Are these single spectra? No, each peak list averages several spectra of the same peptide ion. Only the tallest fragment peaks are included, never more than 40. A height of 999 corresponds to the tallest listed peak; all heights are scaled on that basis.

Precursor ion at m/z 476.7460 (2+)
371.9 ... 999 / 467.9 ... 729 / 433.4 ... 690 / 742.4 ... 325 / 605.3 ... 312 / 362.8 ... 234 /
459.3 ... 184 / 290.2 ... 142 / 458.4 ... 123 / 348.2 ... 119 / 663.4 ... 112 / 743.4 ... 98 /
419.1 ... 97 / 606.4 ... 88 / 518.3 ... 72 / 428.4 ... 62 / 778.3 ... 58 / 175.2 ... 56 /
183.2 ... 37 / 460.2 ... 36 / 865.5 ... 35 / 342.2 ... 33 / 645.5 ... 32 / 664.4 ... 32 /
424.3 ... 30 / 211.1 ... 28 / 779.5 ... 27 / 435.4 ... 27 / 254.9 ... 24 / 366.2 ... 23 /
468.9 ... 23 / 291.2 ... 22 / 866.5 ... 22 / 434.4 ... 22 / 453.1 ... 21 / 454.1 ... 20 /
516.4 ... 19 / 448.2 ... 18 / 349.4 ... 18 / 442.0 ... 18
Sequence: PIHSVEDR
Posterior probability: 99%
Other contenders: none found
Modifications: none
Bond coverage: 7 of 7
Protein's organism: Rattus norvegicus
Order not shown by the fragments: none
Fragment ions:
ion	m/z
y1	175.2
a2	183.2
b2	211.1
y2	290.2
b3	348.2
y6-H2O 2+	362.8
y6 2+	371.9
y3	419.1
y7 2+	428.4
b4	435.4
precursor-H2O 2+	467.9
b5-H2O	516.4
y4	518.3
y5	605.3
y5 M+1	606.4
b6-H2O	645.5
b6	663.4
b6 M+1	664.4
y6	742.4
y6 M+1	743.4
b7	778.3

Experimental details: The sample comes from Rattus norvegicus. These are CID spectra. MS2 resolution: low (0.5 m/z tolerance).